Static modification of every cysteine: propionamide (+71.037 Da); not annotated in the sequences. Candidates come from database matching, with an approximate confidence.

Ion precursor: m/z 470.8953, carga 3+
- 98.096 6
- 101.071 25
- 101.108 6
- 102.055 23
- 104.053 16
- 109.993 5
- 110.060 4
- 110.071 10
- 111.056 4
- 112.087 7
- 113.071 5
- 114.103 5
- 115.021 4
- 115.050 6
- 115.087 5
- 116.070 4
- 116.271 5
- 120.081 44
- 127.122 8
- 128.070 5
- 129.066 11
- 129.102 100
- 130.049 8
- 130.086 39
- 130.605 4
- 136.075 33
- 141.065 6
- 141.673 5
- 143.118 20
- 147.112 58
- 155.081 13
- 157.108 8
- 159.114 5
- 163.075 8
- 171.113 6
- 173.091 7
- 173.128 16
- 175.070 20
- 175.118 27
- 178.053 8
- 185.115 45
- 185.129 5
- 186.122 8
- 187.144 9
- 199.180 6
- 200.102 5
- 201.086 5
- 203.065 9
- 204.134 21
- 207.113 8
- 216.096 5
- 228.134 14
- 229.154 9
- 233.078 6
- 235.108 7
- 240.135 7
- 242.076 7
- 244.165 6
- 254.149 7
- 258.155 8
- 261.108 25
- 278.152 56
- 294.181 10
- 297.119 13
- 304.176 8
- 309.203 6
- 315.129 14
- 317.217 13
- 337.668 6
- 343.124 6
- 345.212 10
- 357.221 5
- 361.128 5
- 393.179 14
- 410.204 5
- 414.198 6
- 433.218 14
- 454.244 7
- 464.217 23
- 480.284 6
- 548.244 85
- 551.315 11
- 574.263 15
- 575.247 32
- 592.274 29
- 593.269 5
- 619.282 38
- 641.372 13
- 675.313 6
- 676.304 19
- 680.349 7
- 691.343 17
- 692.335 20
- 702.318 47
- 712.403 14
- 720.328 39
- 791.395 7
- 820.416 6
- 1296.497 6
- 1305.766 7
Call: RFEDATVQADMK 99%
Molecular formula: C59H95N17O21S; Calculated mass: 1409.6609 Da; Mass error: +2.2 ppm; Share of listed intensity explained: 53%; Bond coverage: 10 of 11; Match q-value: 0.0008; Protein: Heat shock 70 kDa protein cognate 4 (A0A8R2A5A3); Residues: 78-89; Protein's organism: Acyrthosiphon pisum; Neutral mass: 1409.664 Da; Residues whose order the peaks leave open: R1-F2
Ions assigned: 129.102 [y(1)-H2O], 548.244 [b(4)], 147.112 [y(1)], 278.152 [y(2)], 702.318 [b(6)-H2O], 120.081 [imm F], 130.086 [y(1)-NH3], 720.328 [b(6)], 619.282 [b(5)], 575.247 [y(5)-NH3], 592.274 [y(5)], 101.071 [imm Q], 102.055 [imm E], 464.217 [y(4)], 692.335 [a(6)], 691.343 [y(6)], 104.053 [imm M], 574.263 [y(5)-H2O], 433.218 [b(3)], 315.129 [int. QAD], 393.179 [y(3)], 304.176 [b(2)], 112.087 [imm R-NH3], 414.198 [int. VQAD], 101.108 [imm K], 410.204 [b(7)²⁺]

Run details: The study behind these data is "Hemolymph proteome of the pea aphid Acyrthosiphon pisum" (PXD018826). The sample was prepared from Acyrthosiphon pisum. Conditions of this sample: strain: LL01; material: hemolymph; extract: hemolymph supernatant, 2D gel spot, trypsin digest; fraction: 2D gel spot 7. The proteins underwent trypsin digestion. Spectrometer: Q Exactive.